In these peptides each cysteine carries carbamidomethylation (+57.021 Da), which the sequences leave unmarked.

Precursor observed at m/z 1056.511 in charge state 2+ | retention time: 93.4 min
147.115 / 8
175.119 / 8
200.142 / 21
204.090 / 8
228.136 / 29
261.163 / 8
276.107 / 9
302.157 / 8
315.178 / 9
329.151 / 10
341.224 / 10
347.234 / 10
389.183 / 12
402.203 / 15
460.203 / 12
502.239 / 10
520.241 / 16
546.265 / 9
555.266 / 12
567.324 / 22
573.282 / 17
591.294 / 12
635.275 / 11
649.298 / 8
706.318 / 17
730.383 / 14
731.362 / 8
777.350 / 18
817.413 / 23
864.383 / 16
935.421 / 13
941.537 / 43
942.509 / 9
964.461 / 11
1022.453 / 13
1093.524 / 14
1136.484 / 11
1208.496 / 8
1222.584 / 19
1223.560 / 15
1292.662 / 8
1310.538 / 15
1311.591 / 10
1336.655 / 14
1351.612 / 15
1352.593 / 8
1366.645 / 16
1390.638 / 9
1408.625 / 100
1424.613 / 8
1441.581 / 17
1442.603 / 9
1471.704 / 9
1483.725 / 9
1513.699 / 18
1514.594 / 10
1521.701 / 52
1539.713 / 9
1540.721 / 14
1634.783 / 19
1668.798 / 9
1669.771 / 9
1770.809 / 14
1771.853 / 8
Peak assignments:
147.12 → y1 +K
347.23 → y3 +SL
567.32 → y5 +GY
730.38 → y6 +Y
817.41 → y7 +S
964.46 → y8 +F
1093.52 → y9 +E
1222.58 → y10 +E
1351.61 → y11 +E
1408.63 → y12 +G
1521.70 → y13 +L
1634.78 → y14 +L
1390.64 → y12-H2O
329.15 → b4-H2O
302.16 → internal GML
Sequence: TTSGMLLGEEEFSYGYSLK
Estimated probability: 99%
PTMs: none | Calculated monoisotopic mass: 2110.9769 Da | Matched intensity: 35% | Backbone bonds with an ion: 12 of 18 | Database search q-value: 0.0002 | Observed mass: 2111.007 Da | Residues the ladder does not order: T1-M5, G15-Y16, S17-L18

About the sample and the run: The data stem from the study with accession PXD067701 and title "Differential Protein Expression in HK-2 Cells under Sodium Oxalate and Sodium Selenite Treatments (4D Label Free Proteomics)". Taxonomy: Homo sapiens. Conditions of this sample: strain: HK-2; material: cells. The digest was prepared with trypsin. The mass spectrometer used was Q Exactive, with HCD as the fragmentation method.